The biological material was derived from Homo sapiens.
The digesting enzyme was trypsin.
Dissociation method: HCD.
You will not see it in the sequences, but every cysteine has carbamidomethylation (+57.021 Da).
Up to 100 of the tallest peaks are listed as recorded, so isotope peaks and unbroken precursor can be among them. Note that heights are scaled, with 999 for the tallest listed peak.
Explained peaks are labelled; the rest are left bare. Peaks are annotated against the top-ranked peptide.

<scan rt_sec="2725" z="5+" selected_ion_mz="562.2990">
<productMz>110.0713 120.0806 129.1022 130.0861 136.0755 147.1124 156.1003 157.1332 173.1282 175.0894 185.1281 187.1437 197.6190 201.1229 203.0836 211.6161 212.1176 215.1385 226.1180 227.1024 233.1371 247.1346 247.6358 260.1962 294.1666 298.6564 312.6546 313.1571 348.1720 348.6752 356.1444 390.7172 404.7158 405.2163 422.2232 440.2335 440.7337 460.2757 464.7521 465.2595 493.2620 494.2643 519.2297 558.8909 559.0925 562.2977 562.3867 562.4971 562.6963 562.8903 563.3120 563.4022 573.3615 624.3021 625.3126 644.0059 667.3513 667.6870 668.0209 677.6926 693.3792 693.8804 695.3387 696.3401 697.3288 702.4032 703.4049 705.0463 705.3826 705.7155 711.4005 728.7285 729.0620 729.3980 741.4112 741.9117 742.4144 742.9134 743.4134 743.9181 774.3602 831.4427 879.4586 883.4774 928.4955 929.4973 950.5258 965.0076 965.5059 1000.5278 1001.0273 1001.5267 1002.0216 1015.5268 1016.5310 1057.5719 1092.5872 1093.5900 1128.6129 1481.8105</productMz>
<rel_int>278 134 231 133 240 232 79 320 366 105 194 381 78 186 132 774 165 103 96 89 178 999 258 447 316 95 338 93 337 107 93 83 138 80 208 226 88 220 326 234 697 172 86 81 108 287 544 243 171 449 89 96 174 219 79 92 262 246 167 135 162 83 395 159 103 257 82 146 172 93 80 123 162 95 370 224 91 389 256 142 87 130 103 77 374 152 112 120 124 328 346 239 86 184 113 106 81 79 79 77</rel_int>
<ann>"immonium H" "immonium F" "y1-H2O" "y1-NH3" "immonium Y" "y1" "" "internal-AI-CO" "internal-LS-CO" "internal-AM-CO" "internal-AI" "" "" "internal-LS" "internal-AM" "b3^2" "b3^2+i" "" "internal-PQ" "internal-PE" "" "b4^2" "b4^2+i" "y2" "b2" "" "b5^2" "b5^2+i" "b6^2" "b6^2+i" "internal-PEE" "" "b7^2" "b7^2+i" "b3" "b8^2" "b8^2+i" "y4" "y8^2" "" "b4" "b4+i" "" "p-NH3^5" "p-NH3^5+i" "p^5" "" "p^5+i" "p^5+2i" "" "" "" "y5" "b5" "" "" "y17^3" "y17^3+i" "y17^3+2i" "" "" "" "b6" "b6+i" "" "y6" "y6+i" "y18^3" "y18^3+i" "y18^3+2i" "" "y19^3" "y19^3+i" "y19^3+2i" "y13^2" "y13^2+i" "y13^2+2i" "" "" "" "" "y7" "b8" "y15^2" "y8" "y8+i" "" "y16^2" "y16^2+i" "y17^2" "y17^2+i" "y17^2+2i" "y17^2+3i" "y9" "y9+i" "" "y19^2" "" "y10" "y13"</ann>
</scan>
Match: RHQAMAIAYFHPQKLSPEELAELK
Conf.: confident, 99%
Modified residues: none
Chemical formula: C127H199N35O35S
Calculated monoisotopic mass: 2806.4589 Da
Error: -0.1 ppm
Matched intensity: 78%
Protein: tRNA (uracil-5-)-methyltransferase homolog A (TRMT2A, Q8IZ69)
Protein positions: 323-346
Organism: Homo sapiens
Precursor neutral mass: 2806.459 Da
Order not shown by the fragments: R1-H2, F10-H11, P12-K14, A21-E22